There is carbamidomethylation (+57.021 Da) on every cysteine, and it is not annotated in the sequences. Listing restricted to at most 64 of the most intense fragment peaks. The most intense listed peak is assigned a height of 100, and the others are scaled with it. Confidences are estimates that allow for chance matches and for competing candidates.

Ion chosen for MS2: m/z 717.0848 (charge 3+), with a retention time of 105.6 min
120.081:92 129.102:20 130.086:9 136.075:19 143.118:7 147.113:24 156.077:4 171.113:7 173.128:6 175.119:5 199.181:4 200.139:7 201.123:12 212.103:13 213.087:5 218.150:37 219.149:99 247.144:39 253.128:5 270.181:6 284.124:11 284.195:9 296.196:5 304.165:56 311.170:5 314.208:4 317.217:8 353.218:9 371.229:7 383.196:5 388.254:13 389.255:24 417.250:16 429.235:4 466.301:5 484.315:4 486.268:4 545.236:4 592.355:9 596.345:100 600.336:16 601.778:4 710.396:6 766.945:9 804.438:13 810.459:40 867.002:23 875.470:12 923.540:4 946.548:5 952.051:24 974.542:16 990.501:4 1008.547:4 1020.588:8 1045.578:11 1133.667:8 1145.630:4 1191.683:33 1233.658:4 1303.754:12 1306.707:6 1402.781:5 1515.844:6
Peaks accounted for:
147.113,y1
218.150,y2
317.217,y3
388.254,y4
600.336,y6
1191.683,y12
596.345,y12^2+
1306.707,y13
710.396,y14^2+
766.945,y15^2+
810.459,y16^2+
867.002,y17^2+
923.540,y18^2+
952.051,y19^2+
247.144,b2
304.165,b3
417.250,b4
129.102,y1-18
130.086,y1-17
200.139,y2-18
201.123,y2-17
371.229,y4-17
1402.781,y14-17
1515.844,y15-17
219.149,a2
389.255,a4
143.118,internal-GL-28
171.113,internal-GL
213.087,internal-DP
270.181,internal-VGL
284.124,internal-PDA
284.195,internal-GLI
296.196,internal-LIS-18
314.208,internal-LIS
429.235,internal-SLID
592.355,internal-PPRAAV
120.081,imm F
First choice: FVGLISLIDPPRAAVPDAVAK [0.99]
Modified residues: none | Molecular formula: C100H165N25O27 | Calculated monoisotopic mass: 2148.2307 Da | Error: +0.9 ppm | Explained intensity: 80% | Protein match: Sodium/potassium ATPase alpha (D2IJE9) | Protein positions: 35-55 | Order not fixed by the main ion series: F1-V2, P10-V15, P16-D17

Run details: For digestion, trypsin was used. The instrument in this experiment was Q Exactive HF.